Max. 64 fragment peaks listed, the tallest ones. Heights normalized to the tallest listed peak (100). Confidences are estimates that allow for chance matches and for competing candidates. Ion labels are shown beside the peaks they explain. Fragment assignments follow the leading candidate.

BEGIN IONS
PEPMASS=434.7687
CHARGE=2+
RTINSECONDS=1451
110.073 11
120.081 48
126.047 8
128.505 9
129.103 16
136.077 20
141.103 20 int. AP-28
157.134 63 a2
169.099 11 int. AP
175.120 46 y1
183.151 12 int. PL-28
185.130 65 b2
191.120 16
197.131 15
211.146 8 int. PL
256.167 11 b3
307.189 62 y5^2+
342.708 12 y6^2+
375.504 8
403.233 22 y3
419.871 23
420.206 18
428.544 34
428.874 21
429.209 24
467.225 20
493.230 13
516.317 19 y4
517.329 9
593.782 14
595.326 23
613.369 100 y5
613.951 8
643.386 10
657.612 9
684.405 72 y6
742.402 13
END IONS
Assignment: ALAPLLDR (high, 99%)
PTMs: none
Calculated monoisotopic mass: 867.5178 Da
Precursor error: +5.8 ppm
Explained intensity: 57%
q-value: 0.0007
Stretches of unproven order: A1-L2, L6-D7

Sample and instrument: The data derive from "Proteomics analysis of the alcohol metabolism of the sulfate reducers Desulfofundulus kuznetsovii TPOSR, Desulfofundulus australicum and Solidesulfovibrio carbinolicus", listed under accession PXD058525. Conditions of this sample: material: cells; genotype: wild type; treatment: electron donor: ethanol; dose: 20 mM; medium: sulfate basal medium with cobalt and vitamin B12; time: mid-exponential phase. Proteins were proteolysed with trypsin. Acquisition details: instrument Orbitrap Exploris 480, fragmentation HCD.